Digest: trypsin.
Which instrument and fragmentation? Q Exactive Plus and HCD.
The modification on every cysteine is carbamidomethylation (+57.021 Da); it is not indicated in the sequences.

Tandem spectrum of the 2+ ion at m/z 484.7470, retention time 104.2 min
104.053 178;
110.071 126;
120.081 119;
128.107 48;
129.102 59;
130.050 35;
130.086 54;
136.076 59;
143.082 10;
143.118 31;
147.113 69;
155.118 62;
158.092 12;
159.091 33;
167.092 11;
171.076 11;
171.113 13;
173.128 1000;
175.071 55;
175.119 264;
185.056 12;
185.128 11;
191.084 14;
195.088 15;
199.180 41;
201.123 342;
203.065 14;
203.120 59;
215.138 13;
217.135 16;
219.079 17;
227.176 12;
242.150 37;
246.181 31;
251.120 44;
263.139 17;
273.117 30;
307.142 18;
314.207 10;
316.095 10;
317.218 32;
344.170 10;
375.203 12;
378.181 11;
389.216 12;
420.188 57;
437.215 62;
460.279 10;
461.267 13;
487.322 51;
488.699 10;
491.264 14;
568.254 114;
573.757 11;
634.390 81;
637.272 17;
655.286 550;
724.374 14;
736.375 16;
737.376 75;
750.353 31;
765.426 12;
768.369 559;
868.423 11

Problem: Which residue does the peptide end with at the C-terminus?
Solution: Arginine, R.

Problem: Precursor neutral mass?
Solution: Evaluating 2 × (m/z − 1.00728) gives 967.479 Da.

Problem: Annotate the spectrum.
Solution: 175.119 (y1), 437.215 (y3), 568.254 (y4), 655.286 (y5), 768.369 (y6), 201.123 (b2), 314.207 (b3), 158.092 (y1-NH3), 273.117 (y2-NH3), 420.188 (y3-NH3), 637.272 (y5-H2O), 750.353 (y6-H2O), 173.128 (a2), 191.084 (internal SM-CO), 199.180 (internal II-CO), 219.079 (internal SM), 227.176 (internal II), 104.053 (M immonium), 120.081 (F immonium)

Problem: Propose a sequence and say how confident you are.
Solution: SIISMFDR
Match probability: 0.99

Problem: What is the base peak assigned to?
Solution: The m/z 173.128 peak is a2, meaning the first 2 residues (SI), charge 1+, minus CO.

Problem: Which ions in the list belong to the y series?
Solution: y1, y3, y4, y5 and y6.